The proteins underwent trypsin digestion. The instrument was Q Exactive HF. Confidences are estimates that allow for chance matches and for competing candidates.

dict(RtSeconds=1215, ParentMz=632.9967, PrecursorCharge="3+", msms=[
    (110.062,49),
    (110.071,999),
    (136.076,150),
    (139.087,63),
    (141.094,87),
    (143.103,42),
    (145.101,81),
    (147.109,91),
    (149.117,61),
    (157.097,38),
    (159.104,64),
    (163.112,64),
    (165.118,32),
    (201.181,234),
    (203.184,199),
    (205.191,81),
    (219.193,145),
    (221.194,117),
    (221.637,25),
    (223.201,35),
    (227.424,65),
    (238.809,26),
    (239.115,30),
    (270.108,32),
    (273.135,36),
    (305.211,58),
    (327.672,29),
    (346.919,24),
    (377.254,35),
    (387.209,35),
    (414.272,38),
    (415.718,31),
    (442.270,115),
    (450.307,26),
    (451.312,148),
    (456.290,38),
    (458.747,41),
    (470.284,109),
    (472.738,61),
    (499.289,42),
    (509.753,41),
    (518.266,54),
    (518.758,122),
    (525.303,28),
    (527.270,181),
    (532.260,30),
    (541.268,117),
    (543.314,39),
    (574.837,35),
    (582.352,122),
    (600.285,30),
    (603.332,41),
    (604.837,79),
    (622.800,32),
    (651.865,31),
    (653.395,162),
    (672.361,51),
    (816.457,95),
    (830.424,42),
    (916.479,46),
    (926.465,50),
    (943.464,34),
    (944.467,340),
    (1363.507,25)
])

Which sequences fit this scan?
  (itraq8)-HTETGNHYAMK(itraq8) - 0.99

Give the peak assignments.
y1 +K(itraq8): 451.312
y2 +M: 582.352
y3 +A: 653.395
y4 +Y: 816.457
b1 +(itraq8)-H: 442.270
b1^2+: 221.637
b2 +T: 543.314
b3 +E: 672.361
b4^2+ +T: 387.209
b5 +G: 830.424
b5^2+: 415.718
b6 +N: 944.467
b6^2+: 472.738
b7^2+ +H: 541.268
b8^2+ +Y: 622.800
b2-H2O: 525.303
b6-H2O: 926.465
b7-H2O^2+: 532.260
a1: 414.272
a6: 916.479
immonium H: 110.071
immonium Y: 136.076
tag ion: 305.211

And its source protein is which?
cAMP-dependent protein kinase catalytic subunit alpha (A0A8C2RTF0), residues 55 to 65; the same sequence is also encoded elsewhere (other genes: 3).

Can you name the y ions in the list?
y1, y2, y3 and y4.

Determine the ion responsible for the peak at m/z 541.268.
The peak at m/z 541.268 comes from b7^2+, that is, the first 7 residues (HTETGNH), charge 2+.